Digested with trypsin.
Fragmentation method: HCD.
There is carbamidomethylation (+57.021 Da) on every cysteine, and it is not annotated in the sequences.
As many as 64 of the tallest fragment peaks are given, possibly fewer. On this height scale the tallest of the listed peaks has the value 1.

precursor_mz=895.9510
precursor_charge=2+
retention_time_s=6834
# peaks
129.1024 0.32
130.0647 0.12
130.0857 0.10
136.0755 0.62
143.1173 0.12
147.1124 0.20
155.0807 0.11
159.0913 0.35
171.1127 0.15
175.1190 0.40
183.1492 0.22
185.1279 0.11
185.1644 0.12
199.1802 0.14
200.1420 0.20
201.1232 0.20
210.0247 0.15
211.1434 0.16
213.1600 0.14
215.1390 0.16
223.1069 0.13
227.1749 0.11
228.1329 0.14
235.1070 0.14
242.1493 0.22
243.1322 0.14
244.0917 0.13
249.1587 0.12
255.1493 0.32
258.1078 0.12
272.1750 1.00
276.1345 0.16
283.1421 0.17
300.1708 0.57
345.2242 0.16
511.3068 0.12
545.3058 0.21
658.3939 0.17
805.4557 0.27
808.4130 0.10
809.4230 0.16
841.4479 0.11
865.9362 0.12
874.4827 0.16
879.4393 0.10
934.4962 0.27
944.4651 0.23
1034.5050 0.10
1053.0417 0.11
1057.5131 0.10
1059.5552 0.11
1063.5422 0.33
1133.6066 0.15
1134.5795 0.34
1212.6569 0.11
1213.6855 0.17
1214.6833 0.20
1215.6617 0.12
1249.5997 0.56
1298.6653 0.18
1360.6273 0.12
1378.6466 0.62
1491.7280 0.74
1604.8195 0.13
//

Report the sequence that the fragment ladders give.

The precursor at m/z 895.9510 with charge 2+ has a neutral mass of 1789.887 Da.

y ions read from the C-terminal end; the starting point is water plus a proton (19.018):
y1 175.1190: +156.1012 = R
y3 345.2242: +170.1052 = perhaps A + V, or G + L/I (order unknown)
y5 545.3058: +200.0816 = perhaps A + E (order unknown)
y6 658.3939: +113.0881 = L/I
y7 805.4557: +147.0618 = F
y8 934.4962: +129.0405 = E
y9 1063.5422: +129.0460 = E
y10 1134.5795: +71.0373 = A
y11 1249.5997: +115.0202 = D
y12 1378.6466: +129.0469 = E
y13 1491.7280: +113.0814 = L/I
y14 1604.8195: +113.0915 = L/I
Step from the final y ion to the whole peptide (MH+): 186.08 = W

Partial sequence: WLLEDAEEFL<gap 200.0816><gap 170.1052>R. L is written for L/I.

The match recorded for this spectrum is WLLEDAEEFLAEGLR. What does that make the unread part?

- AE: calculated 200.080, observed 200.0816
- GL: calculated 170.106, observed 170.1052
Calculated mass 1789.889 Da; observed 1789.887 Da.

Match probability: 99%
What each peak is: y1+ 175.1190; y3+ 345.2242; y5+ 545.3058; y6+ 658.3939; y7+ 805.4557; y8+ 934.4962; y9+ 1063.5422; y10+ 1134.5795; y11+ 1249.5997; y12+ 1378.6466; y13+ 1491.7280; y14+ 1604.8195; b2+ 300.1708; y12-H2O+ 1360.6273; a2+ 272.1750; internal GL-CO 143.1173; internal GL 171.1127; internal LA 185.1279; internal LL-CO 199.1802; internal LE-CO 215.1390; internal LL 227.1749; internal LE 243.1322; internal AEG 258.1078; imm(W) 159.0913